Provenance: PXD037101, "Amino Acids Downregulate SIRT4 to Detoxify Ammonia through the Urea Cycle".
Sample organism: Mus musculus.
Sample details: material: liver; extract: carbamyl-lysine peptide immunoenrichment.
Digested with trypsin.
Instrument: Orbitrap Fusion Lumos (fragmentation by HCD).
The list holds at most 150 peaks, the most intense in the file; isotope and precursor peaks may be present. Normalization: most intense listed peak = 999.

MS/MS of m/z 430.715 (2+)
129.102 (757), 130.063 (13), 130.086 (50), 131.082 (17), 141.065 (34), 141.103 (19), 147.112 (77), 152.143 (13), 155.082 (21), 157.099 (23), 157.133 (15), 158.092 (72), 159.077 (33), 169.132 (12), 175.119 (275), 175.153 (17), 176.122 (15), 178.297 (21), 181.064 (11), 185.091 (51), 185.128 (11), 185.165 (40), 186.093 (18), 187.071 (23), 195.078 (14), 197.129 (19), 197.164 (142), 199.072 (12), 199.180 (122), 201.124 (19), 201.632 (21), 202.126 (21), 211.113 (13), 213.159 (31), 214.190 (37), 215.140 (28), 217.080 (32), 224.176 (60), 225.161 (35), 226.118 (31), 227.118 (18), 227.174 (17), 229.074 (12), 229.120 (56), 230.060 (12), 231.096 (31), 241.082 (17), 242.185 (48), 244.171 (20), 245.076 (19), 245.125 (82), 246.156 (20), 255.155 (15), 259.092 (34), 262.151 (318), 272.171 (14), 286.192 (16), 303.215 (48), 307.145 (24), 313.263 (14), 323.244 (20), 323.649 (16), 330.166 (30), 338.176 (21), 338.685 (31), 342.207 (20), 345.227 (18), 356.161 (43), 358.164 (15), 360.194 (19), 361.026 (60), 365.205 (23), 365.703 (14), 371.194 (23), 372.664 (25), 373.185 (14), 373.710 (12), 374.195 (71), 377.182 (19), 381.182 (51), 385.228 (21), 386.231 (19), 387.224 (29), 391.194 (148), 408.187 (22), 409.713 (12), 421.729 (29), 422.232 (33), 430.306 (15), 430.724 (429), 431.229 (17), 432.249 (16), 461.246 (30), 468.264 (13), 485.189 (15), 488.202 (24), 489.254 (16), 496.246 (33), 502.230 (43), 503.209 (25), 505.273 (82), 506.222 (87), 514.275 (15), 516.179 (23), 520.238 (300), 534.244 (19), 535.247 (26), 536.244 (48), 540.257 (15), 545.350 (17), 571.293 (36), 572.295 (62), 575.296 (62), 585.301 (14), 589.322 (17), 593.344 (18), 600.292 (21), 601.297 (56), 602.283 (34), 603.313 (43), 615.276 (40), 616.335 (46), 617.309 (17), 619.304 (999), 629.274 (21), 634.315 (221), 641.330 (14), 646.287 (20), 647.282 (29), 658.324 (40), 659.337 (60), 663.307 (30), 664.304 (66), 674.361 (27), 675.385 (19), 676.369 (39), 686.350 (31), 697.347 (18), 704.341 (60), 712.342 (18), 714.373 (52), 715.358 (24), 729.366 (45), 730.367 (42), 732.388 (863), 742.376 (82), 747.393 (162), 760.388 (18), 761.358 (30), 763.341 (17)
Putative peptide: GEVNTNAR (90%)
Modified residues: none | Molecular formula: C33H57N13O14 | Calculated mass: 859.4148 Da | Share of listed intensity explained: 7% | Bond coverage: 6 of 7 | Species: Mus musculus | Observed mass: 859.415 Da | Residues the ladder does not order: G1-E2
Fragment assignments:
y1-NH3: 158.092
a2: 159.077
y1: 175.119
y1 iso1: 176.122
b2: 187.071
y2: 246.156
y3: 360.194
y4: 461.246
y5: 575.296
b6: 615.276
y6: 674.361